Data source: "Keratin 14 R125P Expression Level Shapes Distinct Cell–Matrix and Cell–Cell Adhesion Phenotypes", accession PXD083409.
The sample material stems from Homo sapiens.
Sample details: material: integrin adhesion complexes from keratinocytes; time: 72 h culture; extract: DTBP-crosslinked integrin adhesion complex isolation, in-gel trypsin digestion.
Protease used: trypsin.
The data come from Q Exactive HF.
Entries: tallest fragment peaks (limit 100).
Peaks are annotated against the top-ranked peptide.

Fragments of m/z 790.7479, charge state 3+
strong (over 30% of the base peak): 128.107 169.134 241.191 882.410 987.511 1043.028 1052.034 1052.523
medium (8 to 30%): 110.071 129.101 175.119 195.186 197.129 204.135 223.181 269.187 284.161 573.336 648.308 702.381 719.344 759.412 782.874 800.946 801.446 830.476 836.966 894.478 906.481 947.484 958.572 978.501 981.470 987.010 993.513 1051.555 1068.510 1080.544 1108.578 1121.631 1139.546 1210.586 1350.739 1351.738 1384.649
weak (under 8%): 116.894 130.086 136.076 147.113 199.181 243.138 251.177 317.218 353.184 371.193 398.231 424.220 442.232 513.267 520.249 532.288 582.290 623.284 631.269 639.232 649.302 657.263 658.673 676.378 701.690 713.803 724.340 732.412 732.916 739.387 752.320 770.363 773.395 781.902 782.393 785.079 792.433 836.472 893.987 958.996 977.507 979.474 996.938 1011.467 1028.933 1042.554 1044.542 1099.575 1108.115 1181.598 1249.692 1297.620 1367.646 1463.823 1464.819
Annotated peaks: 175.119: y1; 573.336: y5; 702.381: y6; 830.476: y7; 958.572: y8; 1121.631: y9; 1249.692: y10; 1350.739: y11; 1463.823: y12; 732.412: y12++; 800.946: y13++; 836.472: y14++; 893.987: y15++; 987.010: y17++; 269.187: b2; 398.231: b3; 770.363: b7; 792.433: y13-NH3++; 978.501: y17-NH3++; 1043.028: y18-NH3++; 1099.575: y19-NH3++; 251.177: b2-H2O; 128.107: a1; 241.191: a2; 785.079: parent-NH3+++; 110.071: H immonium; 136.076: Y immonium; 732.916: y12++ 13C; 801.446: y13++ 13C; 1351.738: y11 13C; 1464.819: y12 13C
Ranking:
1. [Acetyl]-LLEGEDAHLTQYKKEPVTTR - 0.80